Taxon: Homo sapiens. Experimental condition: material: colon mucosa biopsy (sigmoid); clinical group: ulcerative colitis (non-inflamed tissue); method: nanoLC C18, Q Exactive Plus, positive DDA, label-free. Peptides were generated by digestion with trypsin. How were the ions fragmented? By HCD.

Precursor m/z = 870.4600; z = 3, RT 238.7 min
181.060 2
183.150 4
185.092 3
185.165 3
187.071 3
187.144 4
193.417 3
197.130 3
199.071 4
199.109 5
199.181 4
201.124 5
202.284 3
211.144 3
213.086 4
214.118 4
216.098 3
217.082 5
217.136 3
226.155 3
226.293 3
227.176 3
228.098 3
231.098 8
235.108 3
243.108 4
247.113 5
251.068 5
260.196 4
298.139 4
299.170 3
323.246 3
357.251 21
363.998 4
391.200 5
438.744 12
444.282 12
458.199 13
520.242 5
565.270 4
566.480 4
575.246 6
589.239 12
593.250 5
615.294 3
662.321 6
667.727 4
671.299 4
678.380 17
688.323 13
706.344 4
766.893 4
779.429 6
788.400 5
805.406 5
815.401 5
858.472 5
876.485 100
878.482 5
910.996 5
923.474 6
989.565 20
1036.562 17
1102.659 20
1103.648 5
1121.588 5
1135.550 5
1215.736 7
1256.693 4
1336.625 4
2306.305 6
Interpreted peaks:
  183.150 int(IP-CO)
  185.092 int(SP)
  199.071 b2-H2O
  199.109 int(PT)
  199.181 int(LL-CO)
  211.144 int(IP)
  214.118 int(VN)
  216.098 int(SQ)
  217.082 b2
  227.176 int(LL)
  235.108 int(SF)
  243.108 int(QN)
  260.196 y2
  298.139 b3-H2O
  357.251 y3
  391.200 int(NYL)
  438.744 y8(2+)
  444.282 y4
  458.199 int(SQQN)
  520.242 int(PTSFS)
  575.246 b5-H2O
  593.250 b5
  678.380 y6
  688.323 b6-H2O
  706.344 b6
  779.429 y7
  805.406 b7
  858.472 y8-H2O
  876.485 y8
  989.565 y9
  1102.659 y10
  1215.736 y11
Call: ESVNYLVSQQNMLLIPTSFSPLK isolated at M+1 0.55 / ESVNYLVSQQN[+0.9840]MLLIPTSFSPLK 0.15 / ESVNYLVSQQ[+0.9840]NMLLIPTSFSPLK 0.10 / ESVNYLVSQ[+0.9840]QNMLLIPTSFSPLK 0.10
Protein: Protein NipSnap homolog 3A (NIPSNAP3A, Q9UFN0)